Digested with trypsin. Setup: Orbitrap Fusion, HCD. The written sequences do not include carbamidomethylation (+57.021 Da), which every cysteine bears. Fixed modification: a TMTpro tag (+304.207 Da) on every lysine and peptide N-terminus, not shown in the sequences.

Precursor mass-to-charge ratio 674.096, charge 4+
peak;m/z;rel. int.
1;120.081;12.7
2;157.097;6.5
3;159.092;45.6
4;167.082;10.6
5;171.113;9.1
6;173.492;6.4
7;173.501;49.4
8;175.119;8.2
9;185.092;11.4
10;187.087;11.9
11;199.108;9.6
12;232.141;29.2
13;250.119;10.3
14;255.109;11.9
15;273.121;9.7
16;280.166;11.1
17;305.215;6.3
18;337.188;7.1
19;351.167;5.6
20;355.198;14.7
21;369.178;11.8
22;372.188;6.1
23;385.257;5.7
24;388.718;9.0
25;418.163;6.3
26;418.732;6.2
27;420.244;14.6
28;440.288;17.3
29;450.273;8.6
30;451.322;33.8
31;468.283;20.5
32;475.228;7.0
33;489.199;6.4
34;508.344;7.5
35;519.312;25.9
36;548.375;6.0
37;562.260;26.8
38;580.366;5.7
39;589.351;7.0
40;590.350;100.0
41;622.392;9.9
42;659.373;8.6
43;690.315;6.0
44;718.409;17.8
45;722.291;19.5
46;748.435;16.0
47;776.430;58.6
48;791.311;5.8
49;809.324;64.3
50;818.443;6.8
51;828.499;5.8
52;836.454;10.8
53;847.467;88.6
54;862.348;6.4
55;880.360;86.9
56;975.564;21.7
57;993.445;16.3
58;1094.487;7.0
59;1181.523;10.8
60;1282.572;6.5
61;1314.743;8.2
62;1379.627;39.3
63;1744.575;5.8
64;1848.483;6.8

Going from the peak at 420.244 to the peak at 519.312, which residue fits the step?
Delta = 99.068; match: valine (V) (residue mass 99.068).

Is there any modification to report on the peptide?
No, none to report.

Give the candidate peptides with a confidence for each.
DVAWAPSIGLPTSTIASCSQDGR
Reliability: firm, 99%

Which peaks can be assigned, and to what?
b(3) at 590.35 | b(5) at 847.47 | y(8) at 880.36 | y(7) at 809.32 | b(4) at 776.43 | immonium W at 159.09 | y(13) at 1379.63 | y(2) at 232.14 | y(5) at 562.26 | b(2) at 519.31 | internal PSIGL at 468.28 | y(6) at 722.29 | y(9) at 993.45 | a(4) at 748.44 | internal PSIG at 355.20 | b(1) at 420.24 | internal PS at 185.09 | y(11) at 1181.52 | internal PS-H2O at 167.08 | y(5)-NH3²⁺ at 273.12 | internal PT at 199.11 | internal VA at 171.11 | b(10) at 1314.74 | y(1) at 175.12 | y(4) at 475.23 | y(10) at 1094.49 | internal PS-CO at 157.10 | y(12) at 1282.57 | y(8)-H2O at 862.35 | whole tag at 305.22 | y(13)²⁺ at 690.32 | y(7)-H2O at 791.31

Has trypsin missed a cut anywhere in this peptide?
No, none.

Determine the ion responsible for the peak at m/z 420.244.
m/z 420.244 is b(1): the first residue (D), charge 1+.

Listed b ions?
b1, b2, b3, b4, b5 and b10.